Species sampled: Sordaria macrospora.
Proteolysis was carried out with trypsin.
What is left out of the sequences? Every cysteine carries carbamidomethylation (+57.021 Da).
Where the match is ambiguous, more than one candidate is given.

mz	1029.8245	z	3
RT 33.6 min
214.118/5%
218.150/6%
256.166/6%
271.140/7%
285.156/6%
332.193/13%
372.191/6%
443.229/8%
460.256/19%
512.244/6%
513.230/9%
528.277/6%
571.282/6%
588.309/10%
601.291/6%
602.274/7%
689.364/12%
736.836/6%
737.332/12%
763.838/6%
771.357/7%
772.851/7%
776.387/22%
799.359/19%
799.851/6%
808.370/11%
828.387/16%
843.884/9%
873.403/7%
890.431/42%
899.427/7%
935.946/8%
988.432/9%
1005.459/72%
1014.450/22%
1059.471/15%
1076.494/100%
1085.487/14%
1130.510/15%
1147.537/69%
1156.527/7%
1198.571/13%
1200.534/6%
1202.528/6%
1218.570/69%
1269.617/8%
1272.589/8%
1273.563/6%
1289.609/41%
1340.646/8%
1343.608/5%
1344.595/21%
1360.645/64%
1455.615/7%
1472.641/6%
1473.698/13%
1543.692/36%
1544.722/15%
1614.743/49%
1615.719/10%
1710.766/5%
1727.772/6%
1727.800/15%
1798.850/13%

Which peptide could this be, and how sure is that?
AAQTSAADQDQKEQAAIAAAAADNSTQQNAK - high

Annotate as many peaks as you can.
mz,ion
214.118,internal-AAA
218.150,y(2)
256.166,internal-AAI
271.140,b(3)
285.156,internal-AAAA
332.193,y(3)
372.191,b(4)
443.229,y(4)-NH3
460.256,y(4)
512.244,b(6)-H2O
513.230,b(6)-NH3
571.282,y(5)-NH3
588.309,y(5)
601.291,b(7)
689.364,y(6)
736.836,b(14)++
763.838,b(15)-NH3++
776.387,y(7)
799.359,b(16)-NH3++
873.403,y(8)-NH3
890.431,y(8)
988.432,y(9)-NH3
1005.459,y(9)
1059.471,y(10)-NH3
1076.494,y(10)
1130.510,y(11)-NH3
1147.537,y(11)
1156.527,b(24)++
1218.570,y(12)
1272.589,y(13)-NH3
1289.609,y(13)
1343.608,y(14)-NH3
1344.595,b(13)
1360.645,y(14)
1455.615,b(14)-NH3
1472.641,b(14)
1543.692,b(15)
1614.743,b(16)
1710.766,b(17)-NH3
1727.800,b(17)
1798.850,b(18)

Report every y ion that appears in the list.
y2, y3, y4, y5, y6, y7, y8, y9, y10, y11, y12, y13 and y14.

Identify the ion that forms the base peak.
m/z 1076.494: y(10), the last 10 residues (ADNSTQQNAK), charge 1+.

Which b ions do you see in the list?
b3, b4, b7, b13, b14, b15, b16, b17, b18 and b24.